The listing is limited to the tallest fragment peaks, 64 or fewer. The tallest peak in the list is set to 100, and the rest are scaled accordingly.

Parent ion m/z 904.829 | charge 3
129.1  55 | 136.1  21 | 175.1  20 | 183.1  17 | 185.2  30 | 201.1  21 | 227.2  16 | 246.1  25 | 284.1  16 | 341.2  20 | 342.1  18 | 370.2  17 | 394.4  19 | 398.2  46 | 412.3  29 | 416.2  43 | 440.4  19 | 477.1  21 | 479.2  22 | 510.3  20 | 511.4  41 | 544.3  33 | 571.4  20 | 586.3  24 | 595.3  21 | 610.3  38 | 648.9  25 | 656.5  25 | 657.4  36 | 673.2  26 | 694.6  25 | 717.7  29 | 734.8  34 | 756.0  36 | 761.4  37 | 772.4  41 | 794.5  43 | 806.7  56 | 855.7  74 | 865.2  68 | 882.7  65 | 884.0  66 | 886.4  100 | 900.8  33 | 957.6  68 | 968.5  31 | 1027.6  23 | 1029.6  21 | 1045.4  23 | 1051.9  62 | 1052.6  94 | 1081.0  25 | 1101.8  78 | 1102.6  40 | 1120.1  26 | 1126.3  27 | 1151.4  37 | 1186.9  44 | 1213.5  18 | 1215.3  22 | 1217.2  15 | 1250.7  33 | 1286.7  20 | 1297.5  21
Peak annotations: immonium Y = 136.1, y1 = 175.1, a2 = 185.2, b3 = 341.2, y4-H2O or y7²⁺ = 398.2, b4 = 412.3, y4 = 416.2, y8²⁺ = 479.2, b5 = 511.4, y5 = 544.3, y10²⁺ or b16³⁺ = 586.3, b6 = 610.3, y6 = 657.4, y19³⁺ = 734.8, y7 = 794.5, y8 = 957.6, y18²⁺ = 1051.9, y19²⁺ = 1101.8, y20²⁺ = 1151.4, y21²⁺ = 1186.9, y22²⁺ = 1250.7, y11 = 1286.7
Candidates:
1) VIKAVVPAKYLDEDTIYHLQPSGR: almost certain, 99%
Modifications: none | Elemental formula: C124H198N32O36 | Matched intensity: 37% | Protein: S-adenosylmethionine synthase isoform type-2 (MAT2A, P31153) | Position in protein: 226-249 | Organism: Homo sapiens | Observed mass: 2711.465 Da

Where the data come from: Taxonomy: Homo sapiens. Sample conditions: strain: HEK293T; material: cells; extract: GFP-Trap immunoprecipitate, on-bead tryptic digest. The enzyme used for digestion was trypsin. Spectra were recorded on Orbitrap Fusion using HCD fragmentation. Expect fragment mass errors of up to 0.5 m/z.